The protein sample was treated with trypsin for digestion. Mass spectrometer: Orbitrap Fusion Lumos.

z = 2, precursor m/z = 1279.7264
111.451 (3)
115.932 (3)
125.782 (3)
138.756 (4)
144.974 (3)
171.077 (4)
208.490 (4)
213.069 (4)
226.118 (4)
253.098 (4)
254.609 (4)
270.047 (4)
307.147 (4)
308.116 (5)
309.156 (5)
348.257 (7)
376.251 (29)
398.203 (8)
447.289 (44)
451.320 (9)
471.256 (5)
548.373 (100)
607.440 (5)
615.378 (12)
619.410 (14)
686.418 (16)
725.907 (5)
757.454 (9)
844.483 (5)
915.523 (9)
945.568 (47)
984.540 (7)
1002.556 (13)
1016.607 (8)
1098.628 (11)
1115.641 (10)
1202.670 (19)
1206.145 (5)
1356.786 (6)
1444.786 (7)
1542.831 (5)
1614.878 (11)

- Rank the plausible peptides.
  [TMTpro]-AAPAAASASLSPATAAPQTAPK[TMTpro] (confidence 99%)

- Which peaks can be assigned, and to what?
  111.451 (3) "?"
115.932 (3) "?"
125.782 (3) "?"
138.756 (4) "?"
144.974 (3) "?"
171.077 (4) "?"
208.490 (4) "?"
213.069 (4) "?"
226.118 (4) "internal PQ"
253.098 (4) "?"
254.609 (4) "?"
270.047 (4) "?"
307.147 (4) "?"
308.116 (5) "?"
309.156 (5) "?"
348.257 (7) "a1"
376.251 (29) "b1"
398.203 (8) "internal APQT"
447.289 (44) "b2"
451.320 (9) "y1"
471.256 (5) "?"
548.373 (100) "y2"
607.440 (5) "?"
615.378 (12) "b4"
619.410 (14) "y3"
686.418 (16) "b5"
725.907 (5) "?"
757.454 (9) "b6"
844.483 (5) "b7"
915.523 (9) "b8"
945.568 (47) "y6"
984.540 (7) "b9-18"
1002.556 (13) "b9"
1016.607 (8) "y7"
1098.628 (11) "?"
1115.641 (10) "b10"
1202.670 (19) "b11"
1206.145 (5) "?"
1356.786 (6) "y11"
1444.786 (7) "?"
1542.831 (5) "b15"
1614.878 (11) "?"

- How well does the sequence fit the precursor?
  The expected m/z is 1279.7253, making the error +0.8 ppm.

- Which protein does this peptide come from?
  Nascent polypeptide-associated complex subunit alpha, muscle-specific form (Naca, P70670), residues 1649 to 1670.

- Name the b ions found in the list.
  b1, b2, b4, b5, b6, b7, b8, b9, b10, b11 and b15.

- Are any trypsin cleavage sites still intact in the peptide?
  No, none.